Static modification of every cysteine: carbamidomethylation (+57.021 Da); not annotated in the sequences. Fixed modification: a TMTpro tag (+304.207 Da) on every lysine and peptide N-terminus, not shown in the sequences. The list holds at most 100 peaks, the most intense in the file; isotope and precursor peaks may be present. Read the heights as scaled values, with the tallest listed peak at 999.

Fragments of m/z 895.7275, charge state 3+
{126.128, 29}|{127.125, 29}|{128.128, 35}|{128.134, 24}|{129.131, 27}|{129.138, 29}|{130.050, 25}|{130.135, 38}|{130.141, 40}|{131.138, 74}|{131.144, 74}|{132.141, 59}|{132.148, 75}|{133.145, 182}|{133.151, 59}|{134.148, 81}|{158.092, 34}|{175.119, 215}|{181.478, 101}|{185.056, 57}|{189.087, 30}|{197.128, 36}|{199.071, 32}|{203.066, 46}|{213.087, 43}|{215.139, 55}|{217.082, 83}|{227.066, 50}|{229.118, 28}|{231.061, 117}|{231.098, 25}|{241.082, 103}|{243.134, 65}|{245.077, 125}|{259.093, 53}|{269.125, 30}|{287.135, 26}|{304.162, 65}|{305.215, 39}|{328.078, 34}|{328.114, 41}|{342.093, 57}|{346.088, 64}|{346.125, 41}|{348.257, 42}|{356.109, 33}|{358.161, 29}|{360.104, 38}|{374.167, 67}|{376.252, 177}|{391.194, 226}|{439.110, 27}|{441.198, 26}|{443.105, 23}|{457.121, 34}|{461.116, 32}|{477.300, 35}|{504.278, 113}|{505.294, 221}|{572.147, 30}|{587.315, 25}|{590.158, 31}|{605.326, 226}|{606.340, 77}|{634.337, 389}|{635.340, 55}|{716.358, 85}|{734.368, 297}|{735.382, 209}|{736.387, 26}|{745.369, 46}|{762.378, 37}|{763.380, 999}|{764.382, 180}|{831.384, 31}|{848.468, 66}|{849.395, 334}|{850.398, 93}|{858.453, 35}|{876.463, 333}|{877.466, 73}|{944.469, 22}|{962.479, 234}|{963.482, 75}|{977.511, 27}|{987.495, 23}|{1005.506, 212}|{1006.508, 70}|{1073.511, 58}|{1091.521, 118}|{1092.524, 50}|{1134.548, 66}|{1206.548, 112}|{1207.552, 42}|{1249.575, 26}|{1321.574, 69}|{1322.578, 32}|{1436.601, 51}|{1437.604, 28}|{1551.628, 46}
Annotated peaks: {"175.119": "y(1)", "304.162": "y(2)", "391.194": "y(3)", "504.278": "y(4)", "605.326": "y(5)", "734.368": "y(6)", "849.395": "y(7)", "962.479": "y(8)", "1091.521": "y(9)", "1206.548": "y(10)", "1321.574": "y(11)", "1436.601": "y(12)", "1551.628": "y(13)", "376.252": "b(1)", "505.294": "b(2)", "634.337": "b(3)", "763.380": "b(4)", "876.463": "b(5)", "1005.506": "b(6)", "1134.548": "b(7)", "1249.575": "b(8)", "158.092": "y(1)-NH3", "287.135": "y(2)-NH3", "374.167": "y(3)-NH3", "587.315": "y(5)-H2O", "716.358": "y(6)-H2O", "831.384": "y(7)-H2O", "944.469": "y(8)-H2O", "1073.511": "y(9)-H2O", "745.369": "b(4)-H2O", "858.453": "b(5)-H2O", "987.495": "b(6)-H2O", "348.257": "a(1)", "477.300": "a(2)", "606.340": "a(3)", "735.382": "a(4)", "848.468": "a(5)", "977.511": "a(6)", "189.087": "int SE-CO", "197.128": "int TL-H2O", "199.071": "int SE-H2O", "203.066": "int DD-CO", "213.087": "int ET-H2O", "215.139": "int TL", "217.082": "int SE", "227.066": "int ED-H2O", "229.118": "int LD", "231.061": "int DD", "231.098": "int ET", "241.082": "int EE-H2O", "243.134": "int EL", "245.077": "int ED", "259.093": "int EE", "328.114": "int DET-H2O", "342.093": "int EDD-H2O", "346.088": "int DDD", "346.125": "int DET", "358.161": "int DEL", "360.104": "int EDD", "461.116": "int DDDD", "305.215": "cleaved tag", "126.128": "reporter ion", "127.125": "reporter ion", "128.128": "reporter ion", "128.134": "reporter ion", "129.131": "reporter ion", "129.138": "reporter ion", "130.135": "reporter ion", "130.141": "reporter ion", "131.138": "reporter ion", "131.144": "reporter ion", "132.141": "reporter ion", "132.148": "reporter ion", "133.145": "reporter ion", "133.151": "reporter ion", "134.148": "reporter ion", "635.340": "b(3) 13C", "736.387": "a(4) 13C", "764.382": "b(4) 13C", "850.398": "y(7) 13C", "877.466": "b(5) 13C", "963.482": "y(8) 13C", "1006.508": "b(6) 13C", "1092.524": "y(9) 13C", "1207.552": "y(10) 13C", "1322.578": "y(11) 13C", "1437.604": "y(12) 13C"}
Rank 1: AEEELEEDDDDELDETLSER
Estimated probability: 0.99
Modified residues: only the fixed ones
Chemical formula: C102[13C]7H170N24[15N]2O52
Matched intensity: 94%
Backbone bonds with an ion: 19 of 19
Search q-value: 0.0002
Source protein: Mitochondrial import receptor subunit TOM22 homolog (Tomm22, Q9CPQ3)
Location: 28-47
Precursor neutral mass: 2684.161 Da

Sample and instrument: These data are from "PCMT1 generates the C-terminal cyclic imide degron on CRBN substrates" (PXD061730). The study's record names Homo sapiens and Mus musculus. Recorded for this sample: run type: fraction series; material: hippocampus; tmt channels: wild type and Crbn knockout mice (4 each); fraction: 4. The sample was digested using trypsin. Acquisition details: instrument Orbitrap Eclipse, fragmentation HCD.